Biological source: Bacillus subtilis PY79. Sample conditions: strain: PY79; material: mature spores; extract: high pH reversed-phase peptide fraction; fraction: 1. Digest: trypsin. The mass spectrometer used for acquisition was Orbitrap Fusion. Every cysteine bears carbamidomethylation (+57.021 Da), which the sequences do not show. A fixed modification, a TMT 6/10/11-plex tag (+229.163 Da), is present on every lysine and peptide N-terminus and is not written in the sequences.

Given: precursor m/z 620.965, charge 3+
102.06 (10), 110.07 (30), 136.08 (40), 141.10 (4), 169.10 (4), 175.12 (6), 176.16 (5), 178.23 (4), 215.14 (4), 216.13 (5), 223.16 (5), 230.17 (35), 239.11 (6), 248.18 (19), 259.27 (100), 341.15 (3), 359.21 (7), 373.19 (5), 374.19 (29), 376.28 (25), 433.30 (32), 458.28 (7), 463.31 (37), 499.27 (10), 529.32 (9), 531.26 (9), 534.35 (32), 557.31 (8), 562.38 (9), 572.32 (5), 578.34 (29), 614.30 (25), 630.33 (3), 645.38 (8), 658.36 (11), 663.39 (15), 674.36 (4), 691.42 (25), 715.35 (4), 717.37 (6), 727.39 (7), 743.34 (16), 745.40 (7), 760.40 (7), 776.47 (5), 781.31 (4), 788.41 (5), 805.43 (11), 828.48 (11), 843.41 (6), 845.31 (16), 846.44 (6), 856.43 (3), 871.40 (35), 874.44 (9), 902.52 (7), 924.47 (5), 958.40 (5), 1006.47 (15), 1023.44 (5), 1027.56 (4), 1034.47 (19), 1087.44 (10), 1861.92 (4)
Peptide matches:
#1 EVAESEYSTSM(ox)INR, 0.90
PTMs: oxidation on M11
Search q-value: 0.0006
Residues the ladder does not order: Y7-N13
Interpreted peaks:
mz,ion
102.06,imm. E
136.08,imm. Y
175.12,y1
230.17,tag ion
359.21,b1
458.28,b2
529.32,b3
572.32,y5-CH4SO
658.36,b4
727.39,b5-H2O
745.40,b5
760.40,y7-CH4SO
846.44,a6
856.43,b6-H2O
874.44,b6